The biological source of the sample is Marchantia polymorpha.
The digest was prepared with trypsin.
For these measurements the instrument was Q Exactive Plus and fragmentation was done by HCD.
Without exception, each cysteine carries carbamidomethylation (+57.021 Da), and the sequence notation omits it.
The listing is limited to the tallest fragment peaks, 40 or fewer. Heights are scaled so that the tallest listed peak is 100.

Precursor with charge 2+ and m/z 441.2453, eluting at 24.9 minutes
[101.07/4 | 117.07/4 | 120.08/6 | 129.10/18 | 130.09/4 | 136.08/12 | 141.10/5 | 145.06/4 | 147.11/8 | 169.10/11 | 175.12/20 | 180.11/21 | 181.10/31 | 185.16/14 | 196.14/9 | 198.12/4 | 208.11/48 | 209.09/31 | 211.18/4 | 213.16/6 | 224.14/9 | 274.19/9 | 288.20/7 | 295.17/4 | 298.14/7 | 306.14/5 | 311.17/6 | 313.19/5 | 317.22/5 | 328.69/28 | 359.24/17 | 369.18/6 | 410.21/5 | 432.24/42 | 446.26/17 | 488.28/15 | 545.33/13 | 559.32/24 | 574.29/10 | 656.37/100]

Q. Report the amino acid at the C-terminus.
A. R, that is, arginine.

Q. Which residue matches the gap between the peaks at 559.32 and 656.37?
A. Between the peaks lies a gap of 97.05, matching proline (P), for which the residue mass is 97.05.

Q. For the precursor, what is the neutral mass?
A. Subtract 1.00728 from the m/z and multiply the result by 2: 880.476 Da.

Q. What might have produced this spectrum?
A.
#1 QPPAEALR (confidence 99%)

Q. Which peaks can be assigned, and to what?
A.
- a1+, 101.07
- internal PA-CO, 141.10
- internal PA, 169.10
- y1+, 175.12
- a2+, 198.12
- b2-H2O+, 208.11
- b2-NH3+, 209.09
- y2+, 288.20
- a3+, 295.17
- internal PAE, 298.14
- b3-NH3+, 306.14
- y6++, 328.69
- y3+, 359.24
- internal PAEA, 369.18
- prec-H2O++, 432.24
- y4+, 488.28
- y5+, 559.32
- y6+, 656.37

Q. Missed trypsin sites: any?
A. There are none.

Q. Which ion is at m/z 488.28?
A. The ion y4+ accounts for m/z 488.28: the last 4 residues (EALR), charge 1+.

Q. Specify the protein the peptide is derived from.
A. Ribokinase (AXG93_2442s1030, A0A176VCF2), residues 282 to 289; the same sequence is also encoded elsewhere (other genes: 1).